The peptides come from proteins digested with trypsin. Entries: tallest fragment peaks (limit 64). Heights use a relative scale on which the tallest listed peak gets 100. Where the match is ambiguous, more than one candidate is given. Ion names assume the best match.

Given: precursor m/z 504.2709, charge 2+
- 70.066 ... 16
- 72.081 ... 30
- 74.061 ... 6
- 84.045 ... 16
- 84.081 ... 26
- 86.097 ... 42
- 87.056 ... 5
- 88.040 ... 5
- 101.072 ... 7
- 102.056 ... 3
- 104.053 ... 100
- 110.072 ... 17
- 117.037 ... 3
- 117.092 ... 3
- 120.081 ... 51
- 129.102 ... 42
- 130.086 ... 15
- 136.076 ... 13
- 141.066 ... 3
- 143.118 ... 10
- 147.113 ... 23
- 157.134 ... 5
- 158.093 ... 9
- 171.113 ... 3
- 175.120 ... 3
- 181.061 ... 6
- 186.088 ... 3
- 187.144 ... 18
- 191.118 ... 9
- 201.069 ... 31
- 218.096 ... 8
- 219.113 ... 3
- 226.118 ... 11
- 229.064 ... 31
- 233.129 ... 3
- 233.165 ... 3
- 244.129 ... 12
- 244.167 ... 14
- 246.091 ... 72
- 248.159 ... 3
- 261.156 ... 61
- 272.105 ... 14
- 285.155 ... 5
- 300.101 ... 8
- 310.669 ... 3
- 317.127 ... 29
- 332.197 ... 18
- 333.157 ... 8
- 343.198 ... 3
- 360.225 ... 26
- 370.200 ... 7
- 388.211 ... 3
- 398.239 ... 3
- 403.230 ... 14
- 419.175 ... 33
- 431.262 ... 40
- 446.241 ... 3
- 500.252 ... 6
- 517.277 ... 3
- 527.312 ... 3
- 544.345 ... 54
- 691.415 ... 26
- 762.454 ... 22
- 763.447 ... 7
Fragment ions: 72.08 -> immonium V, 84.08 -> immonium K-NH3, 86.10 -> immonium L/I, 87.06 -> immonium N, 104.05 -> immonium M, 120.08 -> immonium F, 129.10 -> y1-H2O, 130.09 -> y1-NH3, 143.12 -> int. AV-CO, 147.11 -> y1, 158.09 -> int. NA-CO, 171.11 -> int. AV, 186.09 -> int. NA, 191.12 -> int. AF-CO, 218.10 -> a2, 219.11 -> int. AF, 229.06 -> b2-NH3, 244.13 -> y2-NH3, 246.09 -> b2, 261.16 -> y2, 285.16 -> int. AVN, 300.10 -> b3-NH3, 317.13 -> b3, 332.20 -> int. AFL, 333.16 -> int. NAF, 343.20 -> y3-NH3, 360.23 -> y3, 398.24 -> int. LAVN, 431.26 -> y4, 446.24 -> int. NAFL, 544.35 -> y5, 691.42 -> y6, 762.45 -> y7
Candidate: MNAFLAVNK
Certainty: very strong, 99%
Modified residues: none; Formula: C45H74N12O12S; Theoretical neutral mass: 1006.5270 Da; Bond coverage: 7 of 8; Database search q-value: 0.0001; Protein: Cytosol aminopeptidase (pepA, O25294); Residues: 221-229; Organism: Helicobacter pylori; Precursor neutral mass: 1006.527 Da; Order not fixed by the main ion series: M1-N2